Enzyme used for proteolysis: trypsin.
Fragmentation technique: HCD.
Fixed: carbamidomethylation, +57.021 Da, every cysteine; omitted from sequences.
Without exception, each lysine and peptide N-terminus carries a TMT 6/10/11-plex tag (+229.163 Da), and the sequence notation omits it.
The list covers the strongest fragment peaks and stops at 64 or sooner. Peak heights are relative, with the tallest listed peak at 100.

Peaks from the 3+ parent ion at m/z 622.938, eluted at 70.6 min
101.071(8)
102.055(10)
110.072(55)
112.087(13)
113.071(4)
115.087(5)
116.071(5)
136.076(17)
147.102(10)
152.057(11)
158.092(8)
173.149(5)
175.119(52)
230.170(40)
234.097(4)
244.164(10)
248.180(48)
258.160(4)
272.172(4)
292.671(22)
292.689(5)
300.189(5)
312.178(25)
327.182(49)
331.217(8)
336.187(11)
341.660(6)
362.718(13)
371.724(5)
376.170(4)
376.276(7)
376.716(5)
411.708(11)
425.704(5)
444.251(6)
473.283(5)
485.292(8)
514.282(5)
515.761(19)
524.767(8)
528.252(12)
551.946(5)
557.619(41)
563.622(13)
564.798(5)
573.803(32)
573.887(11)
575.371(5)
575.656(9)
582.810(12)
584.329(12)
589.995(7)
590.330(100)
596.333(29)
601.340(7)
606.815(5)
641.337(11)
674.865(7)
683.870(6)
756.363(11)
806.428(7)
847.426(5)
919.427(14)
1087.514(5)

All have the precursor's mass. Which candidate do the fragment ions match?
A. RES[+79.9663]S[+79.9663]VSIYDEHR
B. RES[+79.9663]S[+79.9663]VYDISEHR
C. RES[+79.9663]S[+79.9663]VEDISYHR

Answer: B
A count of matched b and y ions gives 5 for A, 8 for B and 5 for C.

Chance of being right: 99%
What each peak is:
| m/z | ion |
|---|---|
| 175.119 | y1 |
| 312.178 | y2 |
| 528.252 | y4 |
| 641.337 | y5 |
| 756.363 | y6 |
| 919.427 | y7 |
| 258.160 | b2^2+ |
| 341.660 | b3^2+ |
| 158.092 | y1-NH3 |
| 1087.514 | y9-H3PO4 |
| 292.671 | b3-H3PO4^2+ |
| 376.170 | b4-H3PO4^2+ |
| 425.704 | b5-H3PO4^2+ |
| 102.055 | immonium E |
| 110.072 | immonium H |
| 112.087 | immonium R-NH3 |
| 136.076 | immonium Y |
| 230.170 | tag ion |